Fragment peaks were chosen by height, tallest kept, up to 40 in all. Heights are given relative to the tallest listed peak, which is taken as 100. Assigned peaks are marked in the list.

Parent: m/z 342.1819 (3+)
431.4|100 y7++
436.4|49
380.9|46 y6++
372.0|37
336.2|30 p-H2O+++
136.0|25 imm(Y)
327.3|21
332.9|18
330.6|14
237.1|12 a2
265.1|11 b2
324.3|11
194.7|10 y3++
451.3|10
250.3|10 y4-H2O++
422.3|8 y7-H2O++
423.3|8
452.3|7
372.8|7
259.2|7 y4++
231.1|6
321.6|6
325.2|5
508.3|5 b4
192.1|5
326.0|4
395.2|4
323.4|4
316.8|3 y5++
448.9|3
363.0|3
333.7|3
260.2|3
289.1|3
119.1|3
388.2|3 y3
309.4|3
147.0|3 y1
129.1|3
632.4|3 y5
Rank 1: YTQDEIKK - confident, 99%
Chemical formula: C45H73N11O16 | Theoretical neutral mass: 1023.5237 Da | Matched intensity: 54% | Bonds covered: 6 of 7 | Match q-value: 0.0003 | Protein: Probable butyrate kinase (buk, Q18CK3) | Position in protein: 235-242 | Taxon: Clostridioides difficile | Precursor neutral mass: 1023.524 Da

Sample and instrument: Taxonomy: Clostridioides difficile 630. Cytosolic protein from sonicated cells, 14N sample mixed 1:1 with 15N heavy standard, SDS-PAGE with 10 gel slices, in-gel trypsin digestion, iRT peptides; nanoLC C18 80 min gradient, LTQ Orbitrap Velos Pro, top-20 DDA. The protein sample was treated with trypsin for digestion. Instrument = LTQ Orbitrap Velos; fragmentation = CID. Fragment tolerance: 0.5 m/z.